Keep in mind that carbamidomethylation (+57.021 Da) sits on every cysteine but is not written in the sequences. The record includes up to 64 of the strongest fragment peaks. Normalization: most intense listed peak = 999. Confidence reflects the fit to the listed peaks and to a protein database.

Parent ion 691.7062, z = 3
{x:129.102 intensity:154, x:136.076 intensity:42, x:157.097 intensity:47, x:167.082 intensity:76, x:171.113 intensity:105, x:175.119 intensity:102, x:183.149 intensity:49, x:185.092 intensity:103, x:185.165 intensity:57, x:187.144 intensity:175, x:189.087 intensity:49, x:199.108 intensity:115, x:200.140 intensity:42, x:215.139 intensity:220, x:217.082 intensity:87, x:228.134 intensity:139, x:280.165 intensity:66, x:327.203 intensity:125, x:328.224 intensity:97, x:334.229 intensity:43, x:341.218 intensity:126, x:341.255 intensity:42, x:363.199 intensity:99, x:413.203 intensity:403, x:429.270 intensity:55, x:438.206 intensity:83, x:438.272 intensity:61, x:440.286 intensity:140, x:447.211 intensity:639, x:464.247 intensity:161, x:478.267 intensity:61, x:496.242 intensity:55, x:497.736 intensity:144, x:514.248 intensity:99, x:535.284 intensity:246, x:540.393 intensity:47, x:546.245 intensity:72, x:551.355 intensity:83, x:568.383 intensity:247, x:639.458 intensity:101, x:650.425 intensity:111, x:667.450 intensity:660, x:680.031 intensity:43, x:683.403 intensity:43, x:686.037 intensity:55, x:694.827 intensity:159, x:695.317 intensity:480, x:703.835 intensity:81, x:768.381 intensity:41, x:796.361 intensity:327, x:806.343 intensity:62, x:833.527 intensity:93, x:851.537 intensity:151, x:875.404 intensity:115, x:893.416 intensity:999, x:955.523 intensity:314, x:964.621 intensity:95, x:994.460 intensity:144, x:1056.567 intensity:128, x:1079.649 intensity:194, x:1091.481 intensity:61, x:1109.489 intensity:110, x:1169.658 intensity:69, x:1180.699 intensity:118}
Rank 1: KVLNIVPSLDTPTCATSTR (almost certain, 99%)
Monoisotopic mass: 2072.0936 Da
Bond coverage: 13 of 18
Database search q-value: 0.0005
Organism: Burkholderia thailandensis
Observed mass: 2072.097 Da
Residues whose order the peaks leave open: K1-L3, N4-I5, P7-S8, S17-T18
Fragment annotation: 157.097 [internal PS-CO]; 167.082 [internal PS-H2O]; 171.113 [internal TP-CO]; 175.119 [y1]; 185.092 [internal PS]; 189.087 [internal TS]; 199.108 [internal TP]; 200.140 [internal LN-CO]; 217.082 [internal DT]; 228.134 [internal LN]; 327.203 [internal VLN]; 334.229 [b6++]; 341.218 [internal LNI]; 341.255 [b3]; 363.199 [y3]; 413.203 [internal PSLD]; 438.206 [y8-H2O++]; 438.272 [b4-NH3]; 440.286 [internal VLNI]; 447.211 [y8++]; 464.247 [y4]; 497.736 [y9++]; 514.248 [internal PSLDT]; 535.284 [y5]; 546.245 [y10-H2O++]; 551.355 [b5-NH3]; 568.383 [b5]; 639.458 [a6]; 650.425 [b6-NH3]; 667.450 [b6]; 686.037 [p-NH3+++]; 694.827 [y13-H2O++]; 695.317 [y6]; 703.835 [y13++]; 796.361 [y7]; 833.527 [b8-H2O]; 851.537 [b8]; 875.404 [y8-H2O]; 893.416 [y8]; 964.621 [b9]; 994.460 [y9]; 1079.649 [b10]; 1091.481 [y10-H2O]; 1109.489 [y10]; 1180.699 [b11]

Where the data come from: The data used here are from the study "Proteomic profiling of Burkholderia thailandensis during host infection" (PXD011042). Species listed for the study: Homo sapiens and Burkholderia thailandensis. The study applies BONCAT labelling (azidonorleucine incorporated through an engineered methionyl-tRNA synthetase, then biotin click chemistry and streptavidin enrichment) to Burkholderia thailandensis. It profiles the bacterial proteome during infection of A549 human lung epithelial cells and compares it with bacterial monoculture in LB. Input lysates and enriched eluates were analysed, with three biological replicates per condition for the quantitative comparison. Click reaction with biotin-alkyne and streptavidin enrichment; short SDS-PAGE lane cut into 10 bands, in-gel trypsin digestion; nanoLC C18 coupled to Q Exactive, data-dependent top-15, label-free spectral counting. Proteolysis: trypsin. Acquisition instrument: Q Exactive.